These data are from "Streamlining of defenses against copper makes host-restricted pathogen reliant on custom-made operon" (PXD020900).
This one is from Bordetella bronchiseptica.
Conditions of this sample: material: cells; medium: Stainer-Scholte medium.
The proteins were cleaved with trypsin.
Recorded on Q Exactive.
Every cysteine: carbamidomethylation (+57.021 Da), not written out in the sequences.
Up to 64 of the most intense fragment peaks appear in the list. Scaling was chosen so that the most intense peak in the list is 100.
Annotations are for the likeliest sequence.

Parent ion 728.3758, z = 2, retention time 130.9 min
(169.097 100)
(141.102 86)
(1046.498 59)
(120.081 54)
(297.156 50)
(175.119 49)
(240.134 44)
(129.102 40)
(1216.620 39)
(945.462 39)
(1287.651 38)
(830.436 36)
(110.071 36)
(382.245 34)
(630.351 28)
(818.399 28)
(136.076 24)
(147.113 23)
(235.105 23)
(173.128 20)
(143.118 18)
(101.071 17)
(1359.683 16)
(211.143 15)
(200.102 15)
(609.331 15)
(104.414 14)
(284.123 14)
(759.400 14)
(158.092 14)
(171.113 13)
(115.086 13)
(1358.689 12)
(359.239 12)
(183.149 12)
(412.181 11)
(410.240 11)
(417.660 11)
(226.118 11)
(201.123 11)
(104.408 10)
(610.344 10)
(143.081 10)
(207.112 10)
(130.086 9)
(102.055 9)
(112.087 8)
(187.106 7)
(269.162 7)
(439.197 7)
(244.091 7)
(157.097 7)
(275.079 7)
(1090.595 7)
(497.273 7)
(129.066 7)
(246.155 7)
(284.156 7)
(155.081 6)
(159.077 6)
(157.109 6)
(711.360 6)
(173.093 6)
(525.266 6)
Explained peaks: 101.071 is int(AG-CO), 102.055 is immonium E, 112.087 is immonium R-NH3, 115.086 is int(AA-CO), 129.066 is int(AG), 141.102 is a2, 143.081 is int(AA), 143.118 is int(GL-CO), 157.109 is y1-H2O, 158.092 is y1-NH3, 169.097 is b2, 171.113 is int(GL), 175.119 is y1, 200.102 is int(AAG), 240.134 is b3, 246.155 is y2, 269.162 is a4, 297.156 is b4, 359.239 is y3, 382.245 is a5, 410.240 is b5, 630.351 is y6, 759.400 is y7, 830.436 is y8, 945.462 is y9, 1216.620 is y12, 1287.651 is y13, 1358.689 is y14, 1359.683 is y14 isotope
Plausible peptides:
1. PAAGLTDAEAAELAR (prob. 99%)
Mods: none
Formula: C61H102N18O23
Monoisotopic mass: 1454.7365 Da
Error: +0.4 ppm
Share of listed intensity explained: 58%
Backbone bonds with an ion: 12 of 14
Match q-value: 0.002
Organism: Bordetella bronchiseptica
Measured neutral mass: 1454.737 Da
Peptide ends: one end was not made by the enzyme
Residues the ladder does not order: A10-E12